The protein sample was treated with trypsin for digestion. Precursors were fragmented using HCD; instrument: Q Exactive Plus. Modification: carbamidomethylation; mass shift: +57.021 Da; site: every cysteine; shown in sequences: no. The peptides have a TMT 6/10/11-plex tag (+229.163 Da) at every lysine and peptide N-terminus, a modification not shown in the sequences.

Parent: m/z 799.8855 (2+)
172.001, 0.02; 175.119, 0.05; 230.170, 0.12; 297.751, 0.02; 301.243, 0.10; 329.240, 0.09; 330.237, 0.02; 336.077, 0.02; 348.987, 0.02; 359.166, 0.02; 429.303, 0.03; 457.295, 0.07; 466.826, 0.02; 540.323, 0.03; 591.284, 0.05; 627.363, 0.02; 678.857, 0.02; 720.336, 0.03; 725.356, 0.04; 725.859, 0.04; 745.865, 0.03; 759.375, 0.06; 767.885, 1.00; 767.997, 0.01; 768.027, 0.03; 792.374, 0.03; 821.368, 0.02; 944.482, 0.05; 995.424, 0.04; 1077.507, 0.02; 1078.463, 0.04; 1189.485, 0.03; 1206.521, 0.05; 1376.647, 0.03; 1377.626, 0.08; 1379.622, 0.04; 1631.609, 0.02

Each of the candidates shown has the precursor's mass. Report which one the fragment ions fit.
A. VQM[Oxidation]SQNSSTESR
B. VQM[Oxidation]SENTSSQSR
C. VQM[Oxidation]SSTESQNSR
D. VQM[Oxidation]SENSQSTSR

Best fit: C
Totals of matched b and y ions: 4 for A, 4 for B, 7 for C and 4 for D.

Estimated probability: 99%
Annotation:
| m/z | ion |
|---|---|
| 175.12 | y1 |
| 591.28 | y5 |
| 720.34 | y6 |
| 821.37 | y7 |
| 995.42 | y9 |
| 329.24 | b1 |
| 457.30 | b2 |
| 359.17 | y3-NH3 |
| 627.36 | b4-CH4SO |
| 944.48 | b7-CH4SO |
| 1077.51 | b8-H2O |
| 301.24 | a1 |
| 429.30 | a2 |
| 767.89 | p-CH4SO^2 |
| 230.17 | whole tag |